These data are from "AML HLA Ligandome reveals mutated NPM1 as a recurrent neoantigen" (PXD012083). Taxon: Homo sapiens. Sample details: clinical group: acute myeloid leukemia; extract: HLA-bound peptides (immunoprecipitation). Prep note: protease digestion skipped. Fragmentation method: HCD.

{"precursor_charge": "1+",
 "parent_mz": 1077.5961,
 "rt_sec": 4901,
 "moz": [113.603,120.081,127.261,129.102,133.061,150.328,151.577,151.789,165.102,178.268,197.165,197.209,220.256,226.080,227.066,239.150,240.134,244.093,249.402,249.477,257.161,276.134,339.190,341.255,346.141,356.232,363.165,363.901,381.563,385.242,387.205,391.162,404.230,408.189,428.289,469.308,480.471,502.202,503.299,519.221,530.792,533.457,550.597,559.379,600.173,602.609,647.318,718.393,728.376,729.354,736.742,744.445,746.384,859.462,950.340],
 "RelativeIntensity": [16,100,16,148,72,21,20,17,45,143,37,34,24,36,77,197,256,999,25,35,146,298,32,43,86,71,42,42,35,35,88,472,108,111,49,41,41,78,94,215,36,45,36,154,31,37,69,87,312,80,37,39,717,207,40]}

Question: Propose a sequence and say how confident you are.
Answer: DQFQKVLSL
P(correct): 0.99

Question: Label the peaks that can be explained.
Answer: 244.093 (b2) | 746.384 (b6) | 391.162 (b3) | 728.376 (b6-H2O) | 276.134 (internal QF) | 519.221 (b4) | 859.462 (b7) | 559.379 (y5) | 257.161 (internal QK) | 404.230 (internal FQK) | 120.081 (F immonium) | 503.299 (internal FQKV) | 718.393 (a6) | 729.354 (b6-NH3) | 356.232 (internal QKV) | 647.318 (b5) | 428.289 (internal KVLS) | 341.255 (internal KVL) | 363.165 (a3)